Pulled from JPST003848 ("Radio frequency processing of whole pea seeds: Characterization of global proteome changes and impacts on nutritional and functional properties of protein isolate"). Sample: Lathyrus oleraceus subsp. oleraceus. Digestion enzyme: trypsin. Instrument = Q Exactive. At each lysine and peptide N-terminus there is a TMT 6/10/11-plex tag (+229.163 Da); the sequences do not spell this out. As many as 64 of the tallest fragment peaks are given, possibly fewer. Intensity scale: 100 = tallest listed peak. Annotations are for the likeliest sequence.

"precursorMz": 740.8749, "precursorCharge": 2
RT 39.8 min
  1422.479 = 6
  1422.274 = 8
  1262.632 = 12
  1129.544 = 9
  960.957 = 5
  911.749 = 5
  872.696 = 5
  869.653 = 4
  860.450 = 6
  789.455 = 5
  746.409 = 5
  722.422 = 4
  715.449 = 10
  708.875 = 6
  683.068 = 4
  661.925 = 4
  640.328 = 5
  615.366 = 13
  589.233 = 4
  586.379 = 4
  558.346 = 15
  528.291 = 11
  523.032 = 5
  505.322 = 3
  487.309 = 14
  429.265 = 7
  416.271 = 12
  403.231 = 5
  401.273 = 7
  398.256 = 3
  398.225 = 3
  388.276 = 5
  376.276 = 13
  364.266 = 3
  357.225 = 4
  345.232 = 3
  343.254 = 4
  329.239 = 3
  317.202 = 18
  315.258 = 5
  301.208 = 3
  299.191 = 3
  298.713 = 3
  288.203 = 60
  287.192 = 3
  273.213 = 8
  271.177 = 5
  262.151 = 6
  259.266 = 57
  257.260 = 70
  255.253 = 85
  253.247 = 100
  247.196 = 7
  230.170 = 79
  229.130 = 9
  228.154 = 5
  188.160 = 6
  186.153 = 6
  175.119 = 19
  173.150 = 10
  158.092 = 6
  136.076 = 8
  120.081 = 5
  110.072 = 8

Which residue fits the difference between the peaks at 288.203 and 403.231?
Between the peaks lies a gap of 115.028, matching aspartate (D), for which the residue mass is 115.027.

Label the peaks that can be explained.
y1	175.119
y2	288.203
y3	403.231
b1	317.202
b2	416.271
b3	487.309
b4	558.346
b5	615.366
b6	746.409
b7	860.450
y1-NH3	158.092
y2-NH3	271.177
b10-CH4SO	1129.544
a2	388.276
prec-CH4SO²⁺	708.875
intact tag	230.170

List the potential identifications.
SVAAGMNAM[+15.9949]DLR
Reliability: 99%
Other candidates: none close

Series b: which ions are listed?
b1, b2, b3, b4, b5, b6 and b7.